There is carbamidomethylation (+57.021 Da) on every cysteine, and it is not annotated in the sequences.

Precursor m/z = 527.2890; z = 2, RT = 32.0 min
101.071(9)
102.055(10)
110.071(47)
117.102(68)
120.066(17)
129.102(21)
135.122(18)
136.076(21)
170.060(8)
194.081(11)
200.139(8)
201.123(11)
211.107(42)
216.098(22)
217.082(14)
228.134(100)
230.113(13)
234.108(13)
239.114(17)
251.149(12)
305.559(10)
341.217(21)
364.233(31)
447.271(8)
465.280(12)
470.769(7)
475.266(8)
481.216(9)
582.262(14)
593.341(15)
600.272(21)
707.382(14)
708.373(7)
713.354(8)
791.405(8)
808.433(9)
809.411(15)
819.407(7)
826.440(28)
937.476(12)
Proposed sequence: VQLLHTQNT, very strong, 99%
Calculated mass: 1052.5615 Da
Precursor error: +1.9 ppm
Bond coverage: 5 of 8
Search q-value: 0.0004
Precursor neutral mass: 1052.563 Da
Residues whose order the peaks leave open: V1-Q2, H5-Q7
Peak assignments: b2 (228.134), Imm-H (110.071), b2-17 (211.107), int LLH (364.233), y7 (826.440), y2-18 (216.098), b3 (341.217), y5 (600.272), y1 (120.066), int HT (239.114), y7-17 (809.411), y2-17 (217.082), y5-18 (582.262), int TQ (230.113), y2 (234.108), int LLHT (465.280), y8-17 (937.476), int LH (251.149), y1-18 (102.055), int HTQN (481.216), y7-18 (808.433), Imm-Q (101.071), a2 (200.139), y6 (713.354)

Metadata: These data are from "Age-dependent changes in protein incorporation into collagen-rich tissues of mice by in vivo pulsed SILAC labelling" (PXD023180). The sample originates from Mus musculus. Enzyme used for proteolysis: trypsin. The fragmentation method was HCD.